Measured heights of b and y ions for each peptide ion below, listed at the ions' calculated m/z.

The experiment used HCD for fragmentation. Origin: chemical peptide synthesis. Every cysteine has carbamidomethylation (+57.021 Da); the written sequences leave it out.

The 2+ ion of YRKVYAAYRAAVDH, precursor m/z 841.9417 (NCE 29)
156.077  29 y1
271.104  15 y2
320.172  24 b2
448.267  9 b3
512.246  8 y5
547.335  5 b4
586.322  13 b9^2
657.359  12 b11^2
706.893  39 b12^2
710.398  8 b5
760.410  5 y13^2
764.407  999 b13^2
973.485  9 y9
1136.548  13 y10
1171.637  6 b9
1235.617  9 y11
1363.712  27 y12

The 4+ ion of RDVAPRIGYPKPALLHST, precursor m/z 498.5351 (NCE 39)
120.066  63 y1
207.098  71 y2
272.135  92 b2
344.156  240 y3
348.201  126 b6^2
369.711  82 y7^2
371.204  68 b3
404.743  16 b7^2
418.575  6 b11^3
433.254  503 b8^2
433.758  187 y8^2
442.241  86 b4
450.926  40 b12^3
457.241  47 y4
474.605  25 b13^3
512.300  43 b14^3
514.785  999 b9^2
549.995  10 b15^3
563.312  73 b10^2
563.816  37 y10^2
570.325  45 y5
595.681  11 b16^3
627.359  383 b11^2
641.362  77 y6
711.404  17 b13^2
738.414  94 y7
767.946  28 b14^2
824.488  14 b15^2
865.500  25 b8
866.509  15 y8

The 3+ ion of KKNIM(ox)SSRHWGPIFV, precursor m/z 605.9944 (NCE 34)
118.086  299 y1
129.102  999 b2^2
186.124  24 b3^2
257.197  44 b2
265.155  639 y2
371.240  25 b3
484.324  32 b4
549.795  227 b9^2
549.796  227 y9^2
642.835  85 b10^2
671.346  733 b11^2
719.872  182 b12^2
776.414  415 b13^2
844.440  31 y14^2
849.948  75 b14^2
1098.584  29 b9
1098.584  29 y9

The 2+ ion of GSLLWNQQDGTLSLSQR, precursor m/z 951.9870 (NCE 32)
175.119  818 y1
258.145  668 b3
303.178  162 y2
371.229  357 b4
390.210  536 y3
503.294  220 y4
557.308  325 b5
590.326  650 y5
671.351  73 b6
703.410  300 y6
804.457  171 y7
861.479  999 y8
976.506  985 y9
1104.564  613 y10
1232.623  413 y11
1346.666  898 y12
1532.745  498 y13

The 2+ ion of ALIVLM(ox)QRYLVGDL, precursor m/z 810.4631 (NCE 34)
132.102  221 y1
185.128  926 b2
247.129  237 y2
298.213  999 b3
304.150  108 y3
397.281  338 b4
403.219  120 y4
471.284  184 b8^2
510.365  59 b5
516.303  35 y5
552.815  32 b9^2
657.400  21 b6
679.366  9 y6
835.467  118 y7
941.560  133 b8
963.526  189 y8
1104.623  176 b9
1110.561  266 y9
1217.708  233 b10
1223.645  292 y10
1316.776  75 b11
1322.714  226 y11
1373.797  19 b12
1435.798  50 y12
1488.824  20 b13

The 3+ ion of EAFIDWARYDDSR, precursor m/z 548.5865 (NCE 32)
175.119  27 y1
201.087  82 b2
262.151  824 y2
348.155  10 b3
377.178  89 y3
406.188  28 y6^2
441.707  107 y7^2
492.205  21 y4
534.747  506 y8^2
592.260  999 y9^2
648.802  542 y10^2
655.268  44 y5
722.336  352 y11^2
757.855  67 y12^2
1068.486  8 y8
1183.513  55 y9

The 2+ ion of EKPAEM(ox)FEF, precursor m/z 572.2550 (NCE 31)
166.086  999 y1
258.145  75 b2
351.660  46 b6^2
355.198  9 b3
425.194  32 b7^2
426.235  46 b4
442.197  32 y3
489.715  19 b8^2
555.277  80 b5
589.233  31 y4
702.313  178 b6
849.381  186 b7
886.365  252 y7
978.424  164 b8

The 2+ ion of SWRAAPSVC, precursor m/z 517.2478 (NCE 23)
179.048  999 y1
274.119  11 b2
278.117  172 y2
335.177  16 b6^2
365.149  17 y3
378.693  17 b7^2
428.227  66 b8^2
430.220  25 b3
462.202  268 y4
473.732  2 y8^2
501.257  19 b4
533.239  12 y5
572.294  326 b5
604.276  5 y6
669.347  23 b6
756.379  240 b7
760.377  26 y7
855.447  880 b8

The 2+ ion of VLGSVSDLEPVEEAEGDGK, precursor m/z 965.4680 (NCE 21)
147.113  6 y1
204.134  61 y2
213.160  54 b2
270.181  24 b3
319.161  14 y3
357.213  93 b4
376.183  82 y4
456.282  125 b5
505.225  52 y5
543.314  25 b6
576.262  60 y6
658.341  107 b7
705.305  58 y7
737.831  13 y14^2
771.425  115 b8
787.365  45 y15^2
830.881  29 y16^2
834.348  77 y8
859.392  198 y17^2
900.467  277 b9
915.934  79 y18^2
933.416  16 y9
997.520  9 b10
1030.469  999 y10
1096.589  35 b11
1159.511  378 y11
1225.631  23 b12
1272.595  154 y12
1354.674  24 b13
1387.622  162 y13
1425.711  19 b14
1474.654  470 y14
1554.753  28 b15
1573.723  64 y15
1660.755  18 y16
1717.776  66 y17
1726.802  30 b17
1783.823  6 b18

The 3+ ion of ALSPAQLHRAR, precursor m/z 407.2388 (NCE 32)
175.119  137 y1
185.128  214 b2
246.156  45 y2
270.162  16 y4^2
272.160  29 b3
326.704  34 y5^2
390.733  127 y6^2
426.252  300 y7^2
474.778  673 y8^2
518.294  999 y9^2
539.316  46 y4
574.836  59 y10^2
652.400  18 y5
780.459  12 y6
851.496  19 y7

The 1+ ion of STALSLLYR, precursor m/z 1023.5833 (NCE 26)
175.119  999 y1
260.124  49 b3
338.182  136 y2
373.208  131 b4
451.266  110 y3
460.240  179 b5
564.350  127 y4
573.324  475 b6
651.382  96 y5
686.408  470 b7
835.504  89 y7
849.472  153 b8

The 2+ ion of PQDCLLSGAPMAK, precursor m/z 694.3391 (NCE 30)
147.113  181 y1
218.150  259 y2
226.119  544 b2
341.146  434 b3
349.190  56 y3
446.243  999 y4
501.176  208 b4
517.280  104 y5
574.302  286 y6
614.260  200 b5
645.813  64 y12^2
661.334  655 y7
727.344  129 b6
774.418  478 y8
814.376  52 b7
871.398  53 b8
887.502  206 y9
942.435  228 b9
1047.533  198 y10
1162.559  662 y11
1170.528  28 b11
1241.565  14 b12
1290.618  119 y12

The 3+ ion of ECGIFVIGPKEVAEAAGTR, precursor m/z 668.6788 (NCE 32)
175.119  94 y1
290.081  74 b2
333.188  43 y3
347.102  63 b3
404.225  79 y4
475.262  173 y5
516.278  53 y10^2
564.804  167 y11^2
593.315  390 y12^2
604.305  157 y6
649.857  484 y13^2
675.342  256 y7
699.391  327 y14^2
772.925  999 y15^2
774.410  164 y8
819.407  35 b7
829.467  104 y16^2
836.424  27 b16^2
857.978  478 y17^2
903.453  186 y9
1128.601  140 y11
1185.622  268 y12
1298.706  117 y13

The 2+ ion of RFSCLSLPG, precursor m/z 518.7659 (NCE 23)
173.092  999 y2
286.176  40 y3
376.181  27 b6^2
432.723  22 b7^2
481.250  13 b8^2
551.240  16 b4
664.324  27 b5
733.355  85 y7
751.356  144 b6
864.440  972 b7